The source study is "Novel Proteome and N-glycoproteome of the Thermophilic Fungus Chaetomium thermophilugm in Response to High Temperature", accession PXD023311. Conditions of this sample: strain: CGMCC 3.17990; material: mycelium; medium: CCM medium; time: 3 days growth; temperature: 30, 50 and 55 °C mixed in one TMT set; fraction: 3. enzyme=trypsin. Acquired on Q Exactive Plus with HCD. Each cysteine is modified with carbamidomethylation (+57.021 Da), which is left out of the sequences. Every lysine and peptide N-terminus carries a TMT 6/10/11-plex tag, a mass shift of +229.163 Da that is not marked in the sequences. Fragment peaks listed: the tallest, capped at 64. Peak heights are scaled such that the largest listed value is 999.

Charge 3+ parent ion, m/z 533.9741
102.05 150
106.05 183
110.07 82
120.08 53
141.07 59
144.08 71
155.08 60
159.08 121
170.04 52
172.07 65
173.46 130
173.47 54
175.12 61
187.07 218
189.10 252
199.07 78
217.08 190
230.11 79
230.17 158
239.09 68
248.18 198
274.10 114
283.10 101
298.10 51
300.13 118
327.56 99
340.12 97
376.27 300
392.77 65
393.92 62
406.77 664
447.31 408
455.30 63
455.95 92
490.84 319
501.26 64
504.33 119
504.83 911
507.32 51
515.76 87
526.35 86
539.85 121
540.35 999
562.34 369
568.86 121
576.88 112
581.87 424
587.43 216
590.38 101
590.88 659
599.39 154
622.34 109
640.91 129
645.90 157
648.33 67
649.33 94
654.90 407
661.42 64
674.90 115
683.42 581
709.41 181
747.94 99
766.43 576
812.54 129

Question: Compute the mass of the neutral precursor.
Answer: From (m/z − 1.00728) × 3 we get 1598.900 Da.

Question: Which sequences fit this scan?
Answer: KPQPVATQGES 0.99

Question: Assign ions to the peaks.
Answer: 102.05 [immonium E] | 106.05 [y_1] | 159.08 [int GE-CO] | 187.07 [int GE] | 217.08 [y_2-H2O] | 230.11 [int TQ] | 230.17 [tag ion] | 274.10 [y_3-H2O] | 406.77 [b_3++] | 455.30 [b_4++] | 504.83 [b_5++] | 540.35 [b_6++] | 581.87 [b_7-H2O++] | 587.43 [b_1] | 590.88 [b_7++] | 645.90 [b_8-H2O++] | 654.90 [b_8++] | 674.90 [b_9-NH3++] | 683.42 [b_9++] | 747.94 [b_10++] | 812.54 [b_3]

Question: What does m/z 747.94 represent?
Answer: m/z 747.94 is identified as b_10++, representing the first 10 residues (KPQPVATQGE), charge 2+.

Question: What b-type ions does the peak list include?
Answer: b1, b3, b4, b5, b6, b7, b8, b9 and b10.

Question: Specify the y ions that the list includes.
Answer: y1.